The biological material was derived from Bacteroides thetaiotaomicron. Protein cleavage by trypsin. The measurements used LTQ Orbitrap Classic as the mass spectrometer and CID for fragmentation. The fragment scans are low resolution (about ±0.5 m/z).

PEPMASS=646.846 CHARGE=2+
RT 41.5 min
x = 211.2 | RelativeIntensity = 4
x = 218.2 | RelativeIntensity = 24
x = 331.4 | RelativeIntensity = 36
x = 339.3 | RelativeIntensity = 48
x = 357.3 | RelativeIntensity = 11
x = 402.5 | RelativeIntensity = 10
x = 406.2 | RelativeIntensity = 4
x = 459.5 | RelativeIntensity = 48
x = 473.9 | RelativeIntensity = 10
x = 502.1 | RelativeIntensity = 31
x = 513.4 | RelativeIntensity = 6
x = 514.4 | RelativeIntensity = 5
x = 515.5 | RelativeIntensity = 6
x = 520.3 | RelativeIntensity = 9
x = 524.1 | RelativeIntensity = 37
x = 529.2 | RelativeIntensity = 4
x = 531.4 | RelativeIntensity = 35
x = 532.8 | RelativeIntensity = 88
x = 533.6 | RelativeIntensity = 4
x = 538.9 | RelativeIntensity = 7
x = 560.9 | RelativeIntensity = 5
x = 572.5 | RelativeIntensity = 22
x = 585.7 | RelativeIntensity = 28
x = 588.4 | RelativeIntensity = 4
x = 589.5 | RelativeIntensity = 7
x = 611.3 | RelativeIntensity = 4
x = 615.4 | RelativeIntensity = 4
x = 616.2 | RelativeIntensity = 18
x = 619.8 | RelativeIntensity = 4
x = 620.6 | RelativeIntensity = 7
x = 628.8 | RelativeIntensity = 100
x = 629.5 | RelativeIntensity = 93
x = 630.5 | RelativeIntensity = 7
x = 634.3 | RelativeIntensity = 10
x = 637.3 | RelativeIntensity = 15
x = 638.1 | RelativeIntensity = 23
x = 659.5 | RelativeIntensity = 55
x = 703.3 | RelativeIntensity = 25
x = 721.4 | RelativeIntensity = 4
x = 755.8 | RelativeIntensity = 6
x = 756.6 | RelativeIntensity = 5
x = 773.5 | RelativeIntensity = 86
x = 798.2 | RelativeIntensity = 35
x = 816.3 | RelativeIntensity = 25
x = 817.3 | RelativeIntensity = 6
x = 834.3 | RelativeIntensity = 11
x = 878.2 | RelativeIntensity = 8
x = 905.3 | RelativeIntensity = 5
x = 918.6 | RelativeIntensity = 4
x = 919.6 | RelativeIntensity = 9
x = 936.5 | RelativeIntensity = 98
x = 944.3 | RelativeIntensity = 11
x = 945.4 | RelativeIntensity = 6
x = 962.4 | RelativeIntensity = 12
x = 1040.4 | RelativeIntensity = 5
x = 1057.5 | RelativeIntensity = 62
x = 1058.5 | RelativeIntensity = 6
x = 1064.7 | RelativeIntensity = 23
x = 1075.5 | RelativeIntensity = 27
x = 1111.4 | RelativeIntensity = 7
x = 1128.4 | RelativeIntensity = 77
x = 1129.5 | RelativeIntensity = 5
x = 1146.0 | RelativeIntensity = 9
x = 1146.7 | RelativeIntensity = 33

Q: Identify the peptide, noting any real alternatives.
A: EVQYNSLQIAK, probability 0.99

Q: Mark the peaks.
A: y2 at 218.2 | y3 at 331.4 | y4 at 459.5 | y5 at 572.5 | y6 at 659.5 | y7 at 773.5 | y8 at 936.5 | y9 at 1064.7 | y9 2+ at 532.8 | b3 at 357.3 | b4 at 520.3 | b5 at 634.3 | b6 at 721.4 | b7 at 834.3 | b8 at 962.4 | b9 at 1075.5 | b10 at 1146.7 | y8-H2O at 918.6 | y8-NH3 at 919.6 | b2-H2O at 211.2 | b3-H2O at 339.3 | b5-H2O at 616.2 | b6-H2O at 703.3 | b7-H2O at 816.3 | prec-H2O 2+ at 638.1

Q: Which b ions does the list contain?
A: b3, b4, b5, b6, b7, b8, b9 and b10.

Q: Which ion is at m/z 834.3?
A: That peak, m/z 834.3, is b7: the first 7 residues (EVQYNSL), charge 1+.

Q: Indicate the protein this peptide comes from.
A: Glutamate decarboxylase (KQP59_06505, A0AA46UEJ4), residues 339 to 349 (not unique: other genes encoding it, 5).

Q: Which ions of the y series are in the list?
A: y2, y3, y4, y5, y6, y7, y8 and y9.